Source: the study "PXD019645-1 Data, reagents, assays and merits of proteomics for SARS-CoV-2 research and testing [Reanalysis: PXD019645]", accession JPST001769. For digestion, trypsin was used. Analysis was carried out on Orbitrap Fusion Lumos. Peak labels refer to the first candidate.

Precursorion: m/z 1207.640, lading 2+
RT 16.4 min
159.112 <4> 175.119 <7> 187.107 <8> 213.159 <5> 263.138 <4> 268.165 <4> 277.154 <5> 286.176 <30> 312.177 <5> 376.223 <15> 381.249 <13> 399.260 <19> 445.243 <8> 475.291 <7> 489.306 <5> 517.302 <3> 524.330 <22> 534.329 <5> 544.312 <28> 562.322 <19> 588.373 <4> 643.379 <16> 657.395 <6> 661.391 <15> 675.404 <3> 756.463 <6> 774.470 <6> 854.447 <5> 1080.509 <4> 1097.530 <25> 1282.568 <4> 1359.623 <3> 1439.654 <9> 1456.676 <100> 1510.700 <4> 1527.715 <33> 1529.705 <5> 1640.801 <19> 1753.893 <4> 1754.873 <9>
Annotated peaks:
* 159.112 = a2
* 175.119 = y1
* 187.107 = b2
* 213.159 = int(VL)
* 263.138 = int(YV)
* 268.165 = b3-H2O
* 277.154 = int(LY)
* 286.176 = b3
* 312.177 = y2
* 376.223 = int(VLY)
* 381.249 = b4-H2O
* 399.260 = b4
* 475.291 = int(VVLY)
* 489.306 = int(LYVI)
* 524.330 = y4
* 534.329 = a5
* 544.312 = b5-H2O
* 562.322 = b5
* 643.379 = b6-H2O
* 661.391 = b6
* 756.463 = b7-H2O
* 774.470 = b7
* 854.447 = y7
* 1080.509 = y9-NH3
* 1097.530 = y9
* 1359.623 = y11
* 1439.654 = y12-NH3
* 1456.676 = y12
* 1510.700 = y13-NH3
* 1527.715 = y13
* 1640.801 = y14
* 1753.893 = y15
Candidate: SVVLYVILAPFDNEQSDLVHR [99%]
Mods: none; Explained intensity: 91%; Bond coverage: 14 of 20; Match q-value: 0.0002; Residues whose order the peaks leave open: S1-V2, F11-D12, N13-E14, Q15-D17, L18-V19